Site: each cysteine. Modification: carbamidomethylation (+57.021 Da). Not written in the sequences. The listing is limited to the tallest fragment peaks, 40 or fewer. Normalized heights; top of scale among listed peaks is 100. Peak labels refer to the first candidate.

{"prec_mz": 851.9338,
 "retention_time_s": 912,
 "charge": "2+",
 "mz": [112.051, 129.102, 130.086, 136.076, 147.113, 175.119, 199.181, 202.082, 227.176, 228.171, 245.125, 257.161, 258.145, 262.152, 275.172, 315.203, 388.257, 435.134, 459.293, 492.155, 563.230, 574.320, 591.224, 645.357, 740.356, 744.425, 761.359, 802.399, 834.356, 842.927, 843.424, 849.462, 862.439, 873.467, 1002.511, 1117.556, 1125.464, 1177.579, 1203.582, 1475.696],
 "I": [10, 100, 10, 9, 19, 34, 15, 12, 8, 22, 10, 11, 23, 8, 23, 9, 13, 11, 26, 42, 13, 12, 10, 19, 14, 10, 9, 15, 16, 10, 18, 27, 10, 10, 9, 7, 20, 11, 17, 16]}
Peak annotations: 129.102 (y1-H2O), 130.086 (y1-NH3), 147.113 (y1), 202.082 (SN internal), 228.171 (b2), 257.161 (y2-H2O), 258.145 (y2-NH3), 275.172 (y2), 315.203 (b3), 388.257 (y3), 459.293 (y4), 574.320 (y5), 645.357 (y6), 744.425 (y7), 802.399 (y15 2+), 842.927 (precursor-H2O 2+), 843.424 (precursor-NH3 2+), 873.467 (y8), 1002.511 (y9), 1203.582 (y11), 1475.696 (y14)
Ranked matches: {"VKSNASNEEVADALQK": "99%"}
Modified residues: none
Molecular formula: C70H119N21O28
Calculated mass: 1701.8533 Da
Mass error: -0.2 ppm
Matched intensity: 59%
Bonds covered: 13 of 15
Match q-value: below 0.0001

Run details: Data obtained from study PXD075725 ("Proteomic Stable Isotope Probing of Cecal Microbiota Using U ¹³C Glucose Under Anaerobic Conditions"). Sample conditions: organism: mouse cecal microbiota; treatment: 100% U-13C glucose labelling; medium: deoxygenated M9 medium with 0.3 g/L sodium thioglycolate; setting: anaerobic incubation. Digestion protease: trypsin. Instrument and fragmentation method: Orbitrap Fusion Lumos, HCD.